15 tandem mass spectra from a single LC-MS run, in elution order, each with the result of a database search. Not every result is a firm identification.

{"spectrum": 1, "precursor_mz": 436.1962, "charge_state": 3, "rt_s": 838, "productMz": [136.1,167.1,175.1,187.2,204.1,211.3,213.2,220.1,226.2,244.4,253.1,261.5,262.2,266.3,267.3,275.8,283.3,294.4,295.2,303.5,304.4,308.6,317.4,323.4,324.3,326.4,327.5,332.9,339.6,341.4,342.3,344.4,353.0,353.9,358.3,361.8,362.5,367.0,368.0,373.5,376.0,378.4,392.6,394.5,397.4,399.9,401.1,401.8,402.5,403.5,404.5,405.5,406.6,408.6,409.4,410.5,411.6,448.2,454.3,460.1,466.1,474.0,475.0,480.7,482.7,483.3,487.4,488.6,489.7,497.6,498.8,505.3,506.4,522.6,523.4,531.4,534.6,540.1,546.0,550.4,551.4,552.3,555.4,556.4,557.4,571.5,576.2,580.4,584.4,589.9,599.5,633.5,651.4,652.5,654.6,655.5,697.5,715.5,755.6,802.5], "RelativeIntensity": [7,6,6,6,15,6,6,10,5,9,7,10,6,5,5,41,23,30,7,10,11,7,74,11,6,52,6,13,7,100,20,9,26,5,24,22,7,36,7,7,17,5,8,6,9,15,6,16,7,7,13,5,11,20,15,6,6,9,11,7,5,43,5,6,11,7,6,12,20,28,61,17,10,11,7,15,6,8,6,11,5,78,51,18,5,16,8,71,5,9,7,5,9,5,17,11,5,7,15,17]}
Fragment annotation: no ion series assigned
Top hit: no reliable match

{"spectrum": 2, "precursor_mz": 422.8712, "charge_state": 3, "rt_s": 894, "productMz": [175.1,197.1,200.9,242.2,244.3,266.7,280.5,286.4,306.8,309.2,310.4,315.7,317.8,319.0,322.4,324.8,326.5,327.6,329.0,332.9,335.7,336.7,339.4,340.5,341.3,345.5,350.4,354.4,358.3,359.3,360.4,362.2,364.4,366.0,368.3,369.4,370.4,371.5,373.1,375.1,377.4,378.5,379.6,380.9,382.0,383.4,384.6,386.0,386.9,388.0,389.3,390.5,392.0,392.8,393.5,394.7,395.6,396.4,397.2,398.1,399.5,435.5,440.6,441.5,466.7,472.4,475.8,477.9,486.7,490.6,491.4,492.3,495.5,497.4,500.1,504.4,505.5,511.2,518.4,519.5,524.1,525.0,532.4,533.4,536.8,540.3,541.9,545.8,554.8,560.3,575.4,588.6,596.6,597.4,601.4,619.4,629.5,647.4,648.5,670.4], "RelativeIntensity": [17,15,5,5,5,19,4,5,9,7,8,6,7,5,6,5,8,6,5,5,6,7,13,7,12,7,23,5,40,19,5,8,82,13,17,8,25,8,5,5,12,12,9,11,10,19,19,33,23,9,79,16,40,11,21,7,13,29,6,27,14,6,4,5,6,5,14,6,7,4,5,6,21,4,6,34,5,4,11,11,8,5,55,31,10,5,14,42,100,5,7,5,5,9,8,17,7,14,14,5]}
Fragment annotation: 554.8 (y(9)²⁺) | 532.4 (y(4)) | 504.4 (y(8)²⁺) | 619.4 (y(5)) | 368.3 (b(7)²⁺) | 175.1 (y(1)) | 648.5 (b(6)) | 475.8 (y(7)²⁺) | 322.4 (y(2)) | 435.5 (y(3)) | 511.2 (b(5))
Top hit: GTTGH(cam)HSPLFR
Estimated probability: 65%
Also possible: GTTGHH(cam)SPLFR [10%]

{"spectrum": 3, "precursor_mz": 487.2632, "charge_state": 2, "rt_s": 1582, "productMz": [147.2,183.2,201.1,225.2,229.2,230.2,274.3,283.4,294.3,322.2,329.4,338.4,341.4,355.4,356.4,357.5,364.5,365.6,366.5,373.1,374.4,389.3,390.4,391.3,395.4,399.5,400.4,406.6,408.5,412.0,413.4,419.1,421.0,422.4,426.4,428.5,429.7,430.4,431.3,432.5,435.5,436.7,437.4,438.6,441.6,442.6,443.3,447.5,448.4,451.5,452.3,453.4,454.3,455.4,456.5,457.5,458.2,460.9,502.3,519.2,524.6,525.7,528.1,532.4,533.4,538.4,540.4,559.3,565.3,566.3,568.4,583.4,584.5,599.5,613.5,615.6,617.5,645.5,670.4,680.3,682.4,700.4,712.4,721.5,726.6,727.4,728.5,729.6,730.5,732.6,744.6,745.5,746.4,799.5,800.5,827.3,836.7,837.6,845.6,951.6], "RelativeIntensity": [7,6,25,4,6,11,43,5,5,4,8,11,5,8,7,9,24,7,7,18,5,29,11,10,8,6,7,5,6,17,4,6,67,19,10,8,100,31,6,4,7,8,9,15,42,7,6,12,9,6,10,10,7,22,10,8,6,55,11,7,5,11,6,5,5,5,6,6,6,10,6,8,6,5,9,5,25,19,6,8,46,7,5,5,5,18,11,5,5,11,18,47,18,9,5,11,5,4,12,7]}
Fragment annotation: no ion series assigned
Top hit: unassigned

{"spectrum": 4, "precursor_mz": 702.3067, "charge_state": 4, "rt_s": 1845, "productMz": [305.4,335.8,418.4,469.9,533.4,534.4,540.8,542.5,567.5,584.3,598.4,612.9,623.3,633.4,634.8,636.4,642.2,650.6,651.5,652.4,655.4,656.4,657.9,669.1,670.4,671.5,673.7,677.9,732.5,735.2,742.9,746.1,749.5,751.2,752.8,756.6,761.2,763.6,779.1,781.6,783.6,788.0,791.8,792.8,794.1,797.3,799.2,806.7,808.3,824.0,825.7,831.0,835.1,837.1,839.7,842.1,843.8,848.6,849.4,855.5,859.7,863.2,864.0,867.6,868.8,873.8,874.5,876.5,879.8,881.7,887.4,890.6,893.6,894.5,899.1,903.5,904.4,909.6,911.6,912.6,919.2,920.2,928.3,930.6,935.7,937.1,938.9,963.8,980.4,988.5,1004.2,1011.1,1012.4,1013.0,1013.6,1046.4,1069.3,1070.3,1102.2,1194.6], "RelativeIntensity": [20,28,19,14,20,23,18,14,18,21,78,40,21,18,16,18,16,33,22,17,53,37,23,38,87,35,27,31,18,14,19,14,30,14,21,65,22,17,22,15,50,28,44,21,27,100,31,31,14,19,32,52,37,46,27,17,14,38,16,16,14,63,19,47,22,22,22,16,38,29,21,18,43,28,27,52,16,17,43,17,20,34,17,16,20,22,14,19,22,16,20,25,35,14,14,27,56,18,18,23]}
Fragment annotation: 797.3 (b(20)³⁺) | 670.4 (y(6)) | 1069.3 (b(18)²⁺) | 903.5 (y(23)³⁺) | 783.6 (y(7)) | 837.1 (y(21)³⁺) | 911.6 (y(8)) | 879.8 (y(22)³⁺) | 848.6 (b(14)²⁺) | 835.1 (b(21)³⁺) | 671.5 (y(6) iso1) | 650.6 (b(6)) | 677.9 (y(12)²⁺) | 806.7 (y(14)²⁺) | 799.2 (y(20)³⁺) | 899.1 (b(15)²⁺) | 533.4 (y(5)) | 305.4 (y(3)) | 418.4 (y(4)) | 912.6 (y(8) iso1)
Top hit: VAQLEAQC(cam)QEPC(cam)KDTVQIHDITGK, carrying a calcium ion in place of two protons (+37.947 Da) at an undetermined site
Estimated probability: 90%
Also possible: nothing close

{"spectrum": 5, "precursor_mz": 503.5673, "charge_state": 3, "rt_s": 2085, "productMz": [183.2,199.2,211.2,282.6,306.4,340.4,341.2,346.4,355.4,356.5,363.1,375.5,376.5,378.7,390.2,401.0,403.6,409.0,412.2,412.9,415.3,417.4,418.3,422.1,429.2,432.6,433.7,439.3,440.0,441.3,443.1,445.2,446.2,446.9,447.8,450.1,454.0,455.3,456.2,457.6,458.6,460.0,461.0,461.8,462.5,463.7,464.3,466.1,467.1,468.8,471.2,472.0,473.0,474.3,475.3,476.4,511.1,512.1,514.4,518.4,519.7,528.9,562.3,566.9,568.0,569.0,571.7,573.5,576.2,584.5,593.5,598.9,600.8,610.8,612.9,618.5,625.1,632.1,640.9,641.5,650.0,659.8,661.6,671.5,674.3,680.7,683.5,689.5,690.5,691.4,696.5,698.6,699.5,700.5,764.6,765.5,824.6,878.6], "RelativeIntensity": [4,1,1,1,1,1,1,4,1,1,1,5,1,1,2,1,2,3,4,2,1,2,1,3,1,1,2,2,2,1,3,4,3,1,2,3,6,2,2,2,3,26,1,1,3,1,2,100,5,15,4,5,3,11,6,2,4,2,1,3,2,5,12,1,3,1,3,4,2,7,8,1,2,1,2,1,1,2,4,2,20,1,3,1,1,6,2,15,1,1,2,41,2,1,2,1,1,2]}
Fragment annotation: no ion series assigned
Top hit: no peptide assigned

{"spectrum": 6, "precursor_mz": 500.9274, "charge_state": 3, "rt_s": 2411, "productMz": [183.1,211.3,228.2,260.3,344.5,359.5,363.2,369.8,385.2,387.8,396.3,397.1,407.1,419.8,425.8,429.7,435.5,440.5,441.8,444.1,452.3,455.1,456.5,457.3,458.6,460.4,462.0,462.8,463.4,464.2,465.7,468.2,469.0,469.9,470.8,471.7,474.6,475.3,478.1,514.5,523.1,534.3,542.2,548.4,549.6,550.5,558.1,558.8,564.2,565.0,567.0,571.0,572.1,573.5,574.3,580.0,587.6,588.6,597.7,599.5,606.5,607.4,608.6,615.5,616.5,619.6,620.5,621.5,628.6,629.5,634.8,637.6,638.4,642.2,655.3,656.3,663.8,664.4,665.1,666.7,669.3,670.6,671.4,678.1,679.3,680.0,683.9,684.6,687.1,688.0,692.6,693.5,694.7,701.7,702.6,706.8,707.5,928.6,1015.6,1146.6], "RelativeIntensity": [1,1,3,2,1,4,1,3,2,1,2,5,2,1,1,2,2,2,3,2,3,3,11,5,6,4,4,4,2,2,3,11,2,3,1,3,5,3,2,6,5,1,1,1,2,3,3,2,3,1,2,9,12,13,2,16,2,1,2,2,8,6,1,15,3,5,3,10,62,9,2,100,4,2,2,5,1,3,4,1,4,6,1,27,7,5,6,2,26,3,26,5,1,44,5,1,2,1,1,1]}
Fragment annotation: no ion series assigned
Top hit: no reliable match

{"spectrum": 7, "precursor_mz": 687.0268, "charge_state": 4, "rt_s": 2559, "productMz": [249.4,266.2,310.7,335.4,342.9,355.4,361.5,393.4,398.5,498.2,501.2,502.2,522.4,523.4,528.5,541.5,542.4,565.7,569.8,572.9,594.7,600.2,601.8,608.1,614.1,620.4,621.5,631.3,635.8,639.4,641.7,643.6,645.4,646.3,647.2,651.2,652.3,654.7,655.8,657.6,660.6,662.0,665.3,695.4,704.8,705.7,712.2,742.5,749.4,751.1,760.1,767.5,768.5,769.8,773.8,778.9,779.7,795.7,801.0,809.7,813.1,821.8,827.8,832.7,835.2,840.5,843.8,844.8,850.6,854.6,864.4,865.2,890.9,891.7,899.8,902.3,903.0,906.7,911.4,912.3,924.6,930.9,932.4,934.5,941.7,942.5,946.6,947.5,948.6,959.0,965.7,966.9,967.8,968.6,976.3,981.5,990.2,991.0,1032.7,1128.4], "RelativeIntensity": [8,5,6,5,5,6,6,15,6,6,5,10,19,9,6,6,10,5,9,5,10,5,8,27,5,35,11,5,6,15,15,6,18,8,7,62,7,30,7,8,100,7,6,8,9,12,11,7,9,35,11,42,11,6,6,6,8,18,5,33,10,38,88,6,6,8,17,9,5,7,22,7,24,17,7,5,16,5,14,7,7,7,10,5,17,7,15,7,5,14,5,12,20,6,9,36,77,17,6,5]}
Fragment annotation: 990.2 (y(16)²⁺) | 767.5 (b(6)) | 751.1 (y(12)-H2O²⁺) | 620.4 (b(5)) | 809.7 (y(13)²⁺) | 890.9 (y(14)²⁺) | 864.4 (b(7)) | 522.4 (y(4)) | 795.7 (y(6)) | 941.7 (y(15)²⁺) | 393.4 (y(3)) | 911.4 (b(15)²⁺) | 768.5 (b(6) iso1) | 760.1 (y(12)²⁺) | 621.5 (b(5) iso1) | 976.3 (b(16)²⁺) | 523.4 (y(4) iso1) | 749.4 (b(6)-H2O) | 695.4 (y(11)²⁺) | 924.6 (y(7)) | 865.2 (b(7) iso1) | 835.2 (b(14)²⁺) | 310.7 (b(5)²⁺) | 1032.7 (b(17)²⁺) | 266.2 (b(2)) | 965.7 (b(8)) | 335.4 (a(3))
Top hit: HQPQEFPTYVEPTNDEIC(cam)EAFR with a calcium ion in place of two protons (+37.947 Da); the site is not settled
Estimated probability: 90%
Also possible: nothing close

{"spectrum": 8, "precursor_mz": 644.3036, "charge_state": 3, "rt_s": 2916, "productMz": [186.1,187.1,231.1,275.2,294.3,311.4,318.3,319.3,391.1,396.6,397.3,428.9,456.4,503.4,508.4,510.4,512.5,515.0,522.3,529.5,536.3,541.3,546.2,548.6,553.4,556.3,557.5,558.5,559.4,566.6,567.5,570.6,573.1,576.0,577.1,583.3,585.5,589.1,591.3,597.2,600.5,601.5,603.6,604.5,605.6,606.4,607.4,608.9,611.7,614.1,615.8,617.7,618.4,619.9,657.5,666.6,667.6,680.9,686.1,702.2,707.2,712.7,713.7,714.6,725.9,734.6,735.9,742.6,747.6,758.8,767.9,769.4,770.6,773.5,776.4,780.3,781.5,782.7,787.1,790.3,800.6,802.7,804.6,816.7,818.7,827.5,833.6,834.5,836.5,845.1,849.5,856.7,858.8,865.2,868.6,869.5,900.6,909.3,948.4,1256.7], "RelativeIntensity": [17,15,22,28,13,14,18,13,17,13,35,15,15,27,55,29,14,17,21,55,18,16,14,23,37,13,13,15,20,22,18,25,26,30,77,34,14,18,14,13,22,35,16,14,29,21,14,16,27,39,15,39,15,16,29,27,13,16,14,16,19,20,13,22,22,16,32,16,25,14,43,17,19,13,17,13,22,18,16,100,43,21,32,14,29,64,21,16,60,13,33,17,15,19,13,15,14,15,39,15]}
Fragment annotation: no ion series assigned
Top hit: none found

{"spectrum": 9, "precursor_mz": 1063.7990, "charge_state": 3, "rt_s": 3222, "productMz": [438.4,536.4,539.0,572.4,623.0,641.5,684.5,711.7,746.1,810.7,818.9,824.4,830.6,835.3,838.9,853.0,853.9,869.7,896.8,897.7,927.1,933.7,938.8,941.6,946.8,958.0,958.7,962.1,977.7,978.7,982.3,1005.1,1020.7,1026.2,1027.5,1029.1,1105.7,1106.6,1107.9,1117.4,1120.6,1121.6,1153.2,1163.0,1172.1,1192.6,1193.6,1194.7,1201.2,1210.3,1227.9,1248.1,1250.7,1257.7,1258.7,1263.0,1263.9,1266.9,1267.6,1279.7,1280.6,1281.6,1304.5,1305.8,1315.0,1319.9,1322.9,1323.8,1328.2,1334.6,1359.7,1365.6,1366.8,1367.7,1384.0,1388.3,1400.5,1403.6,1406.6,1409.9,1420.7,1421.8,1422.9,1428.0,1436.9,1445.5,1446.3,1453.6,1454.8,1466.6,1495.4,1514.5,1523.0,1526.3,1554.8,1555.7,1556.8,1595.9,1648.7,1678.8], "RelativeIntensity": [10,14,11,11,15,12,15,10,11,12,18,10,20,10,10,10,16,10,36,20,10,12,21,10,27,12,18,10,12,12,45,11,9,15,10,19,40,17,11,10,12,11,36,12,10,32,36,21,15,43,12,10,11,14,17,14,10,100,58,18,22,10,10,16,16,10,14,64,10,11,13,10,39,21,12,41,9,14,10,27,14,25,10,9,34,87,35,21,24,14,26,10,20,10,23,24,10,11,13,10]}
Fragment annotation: 1445.5 (y(25)²⁺) | 1105.7 (y(8)) | 1366.8 (y(11)) | 1192.6 (y(9)) | 1555.7 (y(13) iso1) | 1554.8 (y(13)) | 1367.7 (y(11) iso1) | 1453.6 (y(12)) | 830.6 (y(6)) | 1279.7 (y(10)) | 958.7 (y(7)) | 1106.6 (y(8) iso1) | 536.4 (y(4)) | 1420.7 (b(13)) | 1250.7 (b(11)) | 941.6 (y(7)-NH3) | 438.4 (b(4))
Top hit: NSVDELNNNVEAVSQTSSSSFQYMYLLK + a sodium ion in place of a proton (+21.982 Da) (site open)
Estimated probability: 90%
Also possible: nothing close

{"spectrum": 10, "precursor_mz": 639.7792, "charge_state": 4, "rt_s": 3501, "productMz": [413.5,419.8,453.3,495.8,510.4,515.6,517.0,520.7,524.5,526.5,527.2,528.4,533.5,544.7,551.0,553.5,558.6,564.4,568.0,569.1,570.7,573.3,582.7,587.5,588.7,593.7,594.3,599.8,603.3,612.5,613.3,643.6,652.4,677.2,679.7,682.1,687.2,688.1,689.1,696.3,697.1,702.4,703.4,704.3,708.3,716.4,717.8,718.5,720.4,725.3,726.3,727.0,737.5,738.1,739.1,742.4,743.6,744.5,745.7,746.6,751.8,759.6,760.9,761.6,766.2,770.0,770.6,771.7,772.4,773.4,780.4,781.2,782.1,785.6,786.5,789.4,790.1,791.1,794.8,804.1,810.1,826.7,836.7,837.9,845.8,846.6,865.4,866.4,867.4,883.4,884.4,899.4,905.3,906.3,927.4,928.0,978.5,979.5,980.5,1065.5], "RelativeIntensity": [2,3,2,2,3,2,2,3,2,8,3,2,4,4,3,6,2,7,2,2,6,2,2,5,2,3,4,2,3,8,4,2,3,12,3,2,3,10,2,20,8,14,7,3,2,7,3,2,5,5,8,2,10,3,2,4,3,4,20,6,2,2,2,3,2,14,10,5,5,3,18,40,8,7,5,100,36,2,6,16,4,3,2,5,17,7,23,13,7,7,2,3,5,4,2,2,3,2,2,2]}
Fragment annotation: no ion series assigned
Top hit: unknown

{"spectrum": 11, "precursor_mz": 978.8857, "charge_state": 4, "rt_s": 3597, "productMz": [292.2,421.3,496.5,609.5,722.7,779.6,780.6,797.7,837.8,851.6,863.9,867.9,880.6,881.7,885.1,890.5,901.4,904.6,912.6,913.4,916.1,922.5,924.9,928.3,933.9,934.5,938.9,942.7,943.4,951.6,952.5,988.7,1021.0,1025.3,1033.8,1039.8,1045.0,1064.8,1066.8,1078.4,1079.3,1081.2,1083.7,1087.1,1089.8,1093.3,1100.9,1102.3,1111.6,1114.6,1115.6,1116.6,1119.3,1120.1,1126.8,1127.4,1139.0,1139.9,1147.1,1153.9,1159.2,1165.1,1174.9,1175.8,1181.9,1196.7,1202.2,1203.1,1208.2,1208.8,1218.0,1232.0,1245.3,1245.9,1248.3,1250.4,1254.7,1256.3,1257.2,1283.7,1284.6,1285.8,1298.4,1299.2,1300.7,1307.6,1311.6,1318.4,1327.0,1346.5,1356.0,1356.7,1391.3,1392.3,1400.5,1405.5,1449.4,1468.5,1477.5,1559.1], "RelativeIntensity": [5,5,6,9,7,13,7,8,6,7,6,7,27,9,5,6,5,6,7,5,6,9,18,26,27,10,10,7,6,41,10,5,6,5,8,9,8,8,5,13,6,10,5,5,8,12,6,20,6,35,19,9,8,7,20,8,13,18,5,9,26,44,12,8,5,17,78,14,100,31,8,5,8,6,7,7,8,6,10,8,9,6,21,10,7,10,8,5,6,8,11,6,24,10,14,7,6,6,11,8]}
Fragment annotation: 1208.2 (y(32)³⁺) | 1202.2 (y(32)-H2O³⁺) | 1165.1 (y(31)³⁺) | 951.6 (y(9)) | 1114.6 (y(10)) | 880.6 (y(8)) | 1391.3 (y(25)²⁺ or b(24)-H2O²⁺) | 1126.8 (y(30)³⁺) | 1400.5 (b(24)²⁺ or b(13)-H2O) | 779.6 (y(7)) | 1139.0 (y(19)²⁺) | 1174.9 (y(20)²⁺) | 1093.3 (y(29)³⁺) | 1477.5 (y(27)²⁺) | 1356.0 (y(24)²⁺) | 934.5 (y(9)-NH3) | 952.5 (y(9) iso1) | 1039.8 (y(28)³⁺) | 881.7 (y(8) iso1) | 609.5 (y(5)) | 1089.8 (y(18)²⁺) | 1283.7 (y(22)²⁺ or y(11)-NH3) | 1300.7 (y(11)) | 780.6 (y(7) iso1) | 496.5 (y(4)) | 943.4 (b(7)-NH3) | 1021.0 (y(17)²⁺) | 421.3 (b(3)) | 292.2 (b(2))
Top hit: YQEDTC(cam)YGDAGSAFAVHDLEEDTWYATGILSFDK and a calcium ion in place of two protons (+37.947 Da), position not fixed by the fragments
Estimated probability: 90%
Also possible: nothing close

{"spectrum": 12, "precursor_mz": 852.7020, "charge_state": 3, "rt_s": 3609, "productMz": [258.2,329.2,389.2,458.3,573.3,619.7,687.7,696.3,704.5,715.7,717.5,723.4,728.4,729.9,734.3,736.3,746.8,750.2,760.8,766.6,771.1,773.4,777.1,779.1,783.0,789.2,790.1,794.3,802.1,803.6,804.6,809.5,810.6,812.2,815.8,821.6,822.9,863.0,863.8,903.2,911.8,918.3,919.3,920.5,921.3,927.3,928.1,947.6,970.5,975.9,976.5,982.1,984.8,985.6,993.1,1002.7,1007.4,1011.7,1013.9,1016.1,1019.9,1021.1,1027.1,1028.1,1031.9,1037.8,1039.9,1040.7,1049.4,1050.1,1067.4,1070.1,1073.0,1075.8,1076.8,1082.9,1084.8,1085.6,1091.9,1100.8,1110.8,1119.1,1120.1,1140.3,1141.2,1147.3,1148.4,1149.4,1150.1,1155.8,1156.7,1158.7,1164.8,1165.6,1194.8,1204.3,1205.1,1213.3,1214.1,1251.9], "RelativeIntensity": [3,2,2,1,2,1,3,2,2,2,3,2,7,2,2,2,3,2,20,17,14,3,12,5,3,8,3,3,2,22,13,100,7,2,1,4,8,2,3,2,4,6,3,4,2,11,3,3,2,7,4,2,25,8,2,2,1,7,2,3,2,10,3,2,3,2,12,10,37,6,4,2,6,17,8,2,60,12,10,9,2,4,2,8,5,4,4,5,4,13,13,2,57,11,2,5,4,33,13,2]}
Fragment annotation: 809.5 (y(20)³⁺) | 1084.8 (y(18)²⁺) | 1164.8 (y(19)²⁺) | 1049.4 (y(17)²⁺ or b(9)-H2O) | 1213.3 (y(20)²⁺) | 984.8 (y(16)²⁺) | 1075.8 (y(18)-H2O²⁺) | 1155.8 (y(19)-H2O²⁺) | 777.1 (y(19)³⁺) | 927.3 (y(15)²⁺) | 1067.4 (b(9)) | 947.6 (b(16)²⁺) | 746.8 (b(13)²⁺) | 389.2 (b(3))
Top hit: MPC(cam)AEDYLSVVLNQLC(cam)VLHEK and a calcium ion in place of two protons (+37.947 Da), position not fixed by the fragments
Estimated probability: 90%
Also possible: nothing close

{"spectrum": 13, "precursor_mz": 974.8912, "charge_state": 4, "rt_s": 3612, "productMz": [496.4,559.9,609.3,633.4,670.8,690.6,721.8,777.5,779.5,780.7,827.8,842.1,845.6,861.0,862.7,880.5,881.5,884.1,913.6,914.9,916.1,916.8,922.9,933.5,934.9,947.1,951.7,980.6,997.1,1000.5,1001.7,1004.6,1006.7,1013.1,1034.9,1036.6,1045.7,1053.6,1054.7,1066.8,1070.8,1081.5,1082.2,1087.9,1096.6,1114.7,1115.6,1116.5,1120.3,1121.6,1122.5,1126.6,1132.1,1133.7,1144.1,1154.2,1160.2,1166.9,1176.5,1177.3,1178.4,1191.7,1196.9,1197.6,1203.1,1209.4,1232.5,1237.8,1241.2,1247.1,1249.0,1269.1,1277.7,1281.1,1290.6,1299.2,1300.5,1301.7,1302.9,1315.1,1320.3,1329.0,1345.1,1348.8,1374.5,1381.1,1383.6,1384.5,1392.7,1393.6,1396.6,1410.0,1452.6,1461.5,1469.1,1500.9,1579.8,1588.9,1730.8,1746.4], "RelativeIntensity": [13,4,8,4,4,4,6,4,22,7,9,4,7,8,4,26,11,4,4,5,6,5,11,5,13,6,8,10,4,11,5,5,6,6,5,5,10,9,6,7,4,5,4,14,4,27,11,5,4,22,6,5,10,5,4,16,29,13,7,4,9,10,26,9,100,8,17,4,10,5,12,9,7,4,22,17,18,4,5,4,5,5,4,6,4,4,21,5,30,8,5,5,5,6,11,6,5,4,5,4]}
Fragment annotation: 1114.7 (y(10)) | 880.5 (y(8)) | 779.5 (y(7)) | 1300.5 (y(11)) | 1299.2 (b(23)²⁺) | 1232.5 (a(11)) | 1087.9 (y(29)³⁺) | 496.4 (y(4)) | 1166.9 (y(20)²⁺) | 881.5 (y(8) iso1) | 1115.6 (y(10) iso1) | 1469.1 (y(27)²⁺) | 1000.5 (b(8)-NH3) | 609.3 (y(5)) | 951.7 (y(9)) | 780.7 (y(7) iso1) | 1013.1 (y(17)²⁺) | 933.5 (y(9)-H2O) | 1001.7 (b(8)-NH3 iso1) | 1126.6 (b(20)²⁺) | 1096.6 (y(10)-H2O)
Top hit: YQEDTC(cam)YGDAGSAFAVHDLEEDTWYATGILSFDK with a sodium ion in place of a proton (+21.982 Da) (unlocalised)
Estimated probability: 40%
Also possible: nothing close

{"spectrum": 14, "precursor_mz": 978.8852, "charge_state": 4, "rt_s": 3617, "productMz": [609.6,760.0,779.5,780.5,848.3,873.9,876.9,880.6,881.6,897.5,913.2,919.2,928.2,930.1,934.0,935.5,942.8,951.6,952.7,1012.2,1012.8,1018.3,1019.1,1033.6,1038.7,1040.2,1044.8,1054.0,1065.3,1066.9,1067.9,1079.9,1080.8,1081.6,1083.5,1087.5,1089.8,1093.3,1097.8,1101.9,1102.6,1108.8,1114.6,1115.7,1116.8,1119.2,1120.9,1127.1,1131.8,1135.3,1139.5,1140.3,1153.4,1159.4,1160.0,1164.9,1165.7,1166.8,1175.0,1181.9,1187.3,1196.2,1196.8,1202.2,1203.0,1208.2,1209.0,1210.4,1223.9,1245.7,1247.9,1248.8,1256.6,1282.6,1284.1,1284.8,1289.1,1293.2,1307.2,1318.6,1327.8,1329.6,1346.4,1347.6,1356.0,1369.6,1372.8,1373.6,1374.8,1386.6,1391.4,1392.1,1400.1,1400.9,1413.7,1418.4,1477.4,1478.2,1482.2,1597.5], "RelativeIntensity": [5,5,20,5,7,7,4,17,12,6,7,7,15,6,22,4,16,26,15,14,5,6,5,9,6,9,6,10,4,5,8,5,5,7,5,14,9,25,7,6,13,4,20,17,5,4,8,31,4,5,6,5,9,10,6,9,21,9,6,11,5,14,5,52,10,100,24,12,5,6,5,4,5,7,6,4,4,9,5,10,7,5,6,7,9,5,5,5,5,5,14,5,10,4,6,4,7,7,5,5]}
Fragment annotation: 1208.2 (y(32)³⁺) | 1202.2 (y(32)-H2O³⁺) | 951.6 (y(9)) | 1165.7 (y(20)-H2O²⁺) | 1114.6 (y(10)) | 779.5 (y(7)) | 880.6 (y(8)) | 952.7 (y(9) iso1) | 928.2 (b(17)-H2O²⁺ or y(25)³⁺) | 1391.4 (y(25)²⁺ or b(24)-H2O²⁺) | 1012.2 (y(17)-H2O²⁺) | 881.6 (y(8) iso1) | 1400.1 (b(24)²⁺) | 1089.8 (y(18)²⁺) | 1356.0 (y(24)²⁺) | 1477.4 (y(27)²⁺) | 1347.6 (b(12)) | 780.5 (y(7) iso1) | 1329.6 (b(12)-H2O) | 1307.2 (b(23)²⁺) | 1256.6 (b(22)²⁺)
Top hit: YQEDTC(cam)YGDAGSAFAVHDLEEDTWYATGILSFDK and a calcium ion in place of two protons (+37.947 Da), position not fixed by the fragments
Estimated probability: 90%
Also possible: nothing close

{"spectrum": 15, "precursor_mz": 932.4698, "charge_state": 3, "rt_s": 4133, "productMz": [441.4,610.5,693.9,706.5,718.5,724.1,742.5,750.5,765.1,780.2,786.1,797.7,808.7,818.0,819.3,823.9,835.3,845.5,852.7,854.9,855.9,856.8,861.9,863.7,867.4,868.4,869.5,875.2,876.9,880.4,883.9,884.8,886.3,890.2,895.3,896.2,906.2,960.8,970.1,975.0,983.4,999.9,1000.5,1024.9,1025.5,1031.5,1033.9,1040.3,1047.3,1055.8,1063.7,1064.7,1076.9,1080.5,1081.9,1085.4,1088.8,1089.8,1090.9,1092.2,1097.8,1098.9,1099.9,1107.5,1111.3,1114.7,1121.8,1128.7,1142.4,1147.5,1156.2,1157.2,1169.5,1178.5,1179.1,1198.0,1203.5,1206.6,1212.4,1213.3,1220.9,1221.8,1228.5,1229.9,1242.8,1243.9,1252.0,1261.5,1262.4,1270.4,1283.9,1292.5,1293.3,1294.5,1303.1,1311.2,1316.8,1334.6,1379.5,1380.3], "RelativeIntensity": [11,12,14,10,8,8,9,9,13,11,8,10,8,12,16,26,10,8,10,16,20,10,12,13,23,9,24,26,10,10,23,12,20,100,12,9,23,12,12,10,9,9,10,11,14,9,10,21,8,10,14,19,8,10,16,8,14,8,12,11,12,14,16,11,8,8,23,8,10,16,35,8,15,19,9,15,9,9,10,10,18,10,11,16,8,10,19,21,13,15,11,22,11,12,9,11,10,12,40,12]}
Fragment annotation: 1121.8 (b(19)²⁺) | 1292.5 (y(21)²⁺) | 1040.3 (b(18)²⁺) | 1178.5 (y(19)²⁺ or b(20)²⁺) | 1064.7 (y(17)²⁺) | 1063.7 (b(9)) | 1334.6 (b(11)) | 610.5 (b(10)²⁺) | 441.4 (y(3) or b(4)) | 876.9 (b(15)²⁺) | 718.5 (b(12)²⁺) | 1114.7 (y(9)) | 1128.7 (y(18)²⁺)
Top hit: IVDLVKELDRDTVFALVNYIFFK, carrying a calcium ion in place of two protons (+37.947 Da) at an undetermined site
Estimated probability: 90%
Also possible: nothing close

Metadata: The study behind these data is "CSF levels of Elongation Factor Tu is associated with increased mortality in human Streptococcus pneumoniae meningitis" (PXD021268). Origin (species): Homo sapiens. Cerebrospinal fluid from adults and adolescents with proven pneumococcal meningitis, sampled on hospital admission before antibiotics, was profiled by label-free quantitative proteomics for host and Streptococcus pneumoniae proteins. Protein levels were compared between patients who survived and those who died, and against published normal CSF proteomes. Experimental condition: material: cerebrospinal fluid; clinical group: pneumococcal meningitis; time: hospital admission, before antibiotics. Proteins were digested with trypsin. How were the spectra acquired? On LTQ Orbitrap, using CID. Fragment tolerance: 0.5 m/z.